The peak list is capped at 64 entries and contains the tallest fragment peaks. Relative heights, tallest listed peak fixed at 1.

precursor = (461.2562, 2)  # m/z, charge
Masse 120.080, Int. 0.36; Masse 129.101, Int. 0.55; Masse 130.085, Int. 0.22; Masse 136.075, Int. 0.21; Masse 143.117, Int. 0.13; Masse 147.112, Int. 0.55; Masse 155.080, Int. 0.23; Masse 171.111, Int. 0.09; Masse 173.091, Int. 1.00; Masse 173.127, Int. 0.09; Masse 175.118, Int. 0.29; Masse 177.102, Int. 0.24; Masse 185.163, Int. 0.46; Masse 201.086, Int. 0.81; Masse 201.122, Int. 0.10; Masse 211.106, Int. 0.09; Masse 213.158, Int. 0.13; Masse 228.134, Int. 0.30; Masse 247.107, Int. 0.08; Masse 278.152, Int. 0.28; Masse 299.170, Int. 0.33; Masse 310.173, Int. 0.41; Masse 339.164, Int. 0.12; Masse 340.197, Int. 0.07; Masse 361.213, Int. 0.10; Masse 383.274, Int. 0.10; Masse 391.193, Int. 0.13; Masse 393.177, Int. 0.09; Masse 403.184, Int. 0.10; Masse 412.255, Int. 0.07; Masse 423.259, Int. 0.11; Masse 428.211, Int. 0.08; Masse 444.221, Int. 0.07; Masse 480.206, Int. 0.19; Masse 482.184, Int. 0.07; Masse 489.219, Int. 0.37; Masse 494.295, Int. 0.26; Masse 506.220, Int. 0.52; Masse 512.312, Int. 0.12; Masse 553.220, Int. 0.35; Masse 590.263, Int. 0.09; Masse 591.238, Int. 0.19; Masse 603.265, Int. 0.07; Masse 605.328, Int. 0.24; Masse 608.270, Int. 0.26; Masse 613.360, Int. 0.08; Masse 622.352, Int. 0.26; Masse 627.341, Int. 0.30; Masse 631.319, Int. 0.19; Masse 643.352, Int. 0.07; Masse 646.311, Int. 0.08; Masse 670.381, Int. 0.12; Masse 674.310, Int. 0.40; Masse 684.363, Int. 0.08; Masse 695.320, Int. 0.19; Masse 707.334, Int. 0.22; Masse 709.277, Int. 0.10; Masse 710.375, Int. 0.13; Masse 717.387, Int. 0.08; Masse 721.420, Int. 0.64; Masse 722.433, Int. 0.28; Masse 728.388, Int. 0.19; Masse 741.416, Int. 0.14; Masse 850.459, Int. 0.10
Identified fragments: y1+ 147.112, y2+ 310.173, y3+ 423.259, y4+ 494.295, y5+ 622.352, y6+ 721.420, y6++ 361.213, y7+ 850.459, b2+ 201.086, b4+ 428.211, y1-H2O+ 129.101, y1-NH3+ 130.085, y5-NH3+ 605.328, a2+ 173.091, internal VQA 299.170, internal VQAI 412.255, imm. Y 136.075
Best match: AEVQAIYK
Confidence in the match: secure
Modifications: none
Intensity explained: 41%
Backbone bonds with an ion: 7 of 7
Neutral mass: 920.498 Da

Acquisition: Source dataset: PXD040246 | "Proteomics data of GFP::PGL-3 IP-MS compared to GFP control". The sample originates from Caenorhabditis elegans. Sample conditions: material: embryos; treatment: heat stress (26 °C); extract: GFP-Trap immunoprecipitation. Digested with trypsin. Instrument and fragmentation method: Orbitrap Exploris 480, HCD.